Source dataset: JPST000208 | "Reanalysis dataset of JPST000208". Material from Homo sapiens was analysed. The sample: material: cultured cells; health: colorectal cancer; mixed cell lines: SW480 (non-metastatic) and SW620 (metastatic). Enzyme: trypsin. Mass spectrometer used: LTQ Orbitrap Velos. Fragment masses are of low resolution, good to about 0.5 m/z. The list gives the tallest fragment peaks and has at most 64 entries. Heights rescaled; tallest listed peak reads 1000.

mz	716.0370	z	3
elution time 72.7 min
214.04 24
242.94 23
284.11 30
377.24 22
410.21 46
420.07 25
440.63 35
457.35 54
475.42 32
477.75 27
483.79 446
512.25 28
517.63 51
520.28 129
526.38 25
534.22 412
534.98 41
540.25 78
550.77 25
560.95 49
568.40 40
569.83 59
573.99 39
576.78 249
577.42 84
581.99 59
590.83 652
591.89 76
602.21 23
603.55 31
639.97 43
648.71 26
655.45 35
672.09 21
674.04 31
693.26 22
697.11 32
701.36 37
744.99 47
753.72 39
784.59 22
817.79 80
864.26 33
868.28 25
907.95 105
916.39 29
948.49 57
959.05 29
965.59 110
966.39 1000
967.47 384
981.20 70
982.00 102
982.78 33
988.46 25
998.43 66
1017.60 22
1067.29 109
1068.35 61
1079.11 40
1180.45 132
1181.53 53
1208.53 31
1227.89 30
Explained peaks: y7 at 966.39, y9^2 or b10^2 at 590.83, b8^2 at 483.79, y8^2 at 534.22, y7 13C at 967.47, y9 or b10 at 1180.45, y8 at 1067.29, y13^2 at 817.79, b9^2 at 540.25, y8 13C at 1068.35
Assignment: ARERPQVELTFEETERR
Match probability: 80%
Also possible: another sequence or form - 20%
Observed mass: 2145.089 Da